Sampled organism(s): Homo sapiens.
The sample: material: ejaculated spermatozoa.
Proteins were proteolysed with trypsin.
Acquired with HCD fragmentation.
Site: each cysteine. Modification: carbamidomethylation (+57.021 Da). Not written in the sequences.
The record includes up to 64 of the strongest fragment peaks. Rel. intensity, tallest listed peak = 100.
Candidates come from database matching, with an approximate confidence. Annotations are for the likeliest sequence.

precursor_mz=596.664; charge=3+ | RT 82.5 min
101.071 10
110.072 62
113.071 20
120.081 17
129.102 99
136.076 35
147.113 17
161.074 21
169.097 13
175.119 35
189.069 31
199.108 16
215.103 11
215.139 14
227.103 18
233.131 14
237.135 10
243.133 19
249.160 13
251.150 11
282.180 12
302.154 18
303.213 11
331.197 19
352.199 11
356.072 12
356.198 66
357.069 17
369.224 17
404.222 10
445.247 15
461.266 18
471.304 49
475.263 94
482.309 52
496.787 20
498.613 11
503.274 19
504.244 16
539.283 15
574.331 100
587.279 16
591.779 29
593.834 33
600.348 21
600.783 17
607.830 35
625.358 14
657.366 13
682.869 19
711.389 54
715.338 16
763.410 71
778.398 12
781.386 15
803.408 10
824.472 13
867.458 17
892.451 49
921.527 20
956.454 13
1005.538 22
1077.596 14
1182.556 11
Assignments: 175.119 [y1] | 404.222 [y3] | 475.263 [y4] | 574.331 [y5] | 711.389 [y6] | 356.198 [y6^2] | 824.472 [y7] | 921.527 [y8] | 461.266 [y8^2] | 496.787 [y9^2] | 625.358 [y11^2] | 682.869 [y12^2] | 539.283 [b5] | 867.458 [b8] | 1077.596 [b10] | 607.830 [b11^2] | 657.366 [b12^2] | 282.180 [APL internal] | 101.071 [immonium Q] | 110.072 [immonium H]
Peptide: (pyro)-QAIKDKEAPLHVAQTR 99%
PTMs: cyclisation to pyroglutamate on the N-terminus | Elemental formula: C78H130N24O24 | Calculated mass: 1786.9690 Da | Share of listed intensity explained: 40% | Source protein: Tektin-4 (TEKT4, Q8WW24) | Species: Homo sapiens | Precursor neutral mass: 1786.970 Da | Order taken from the database: Q1-K4, K6-E7, Q14-T15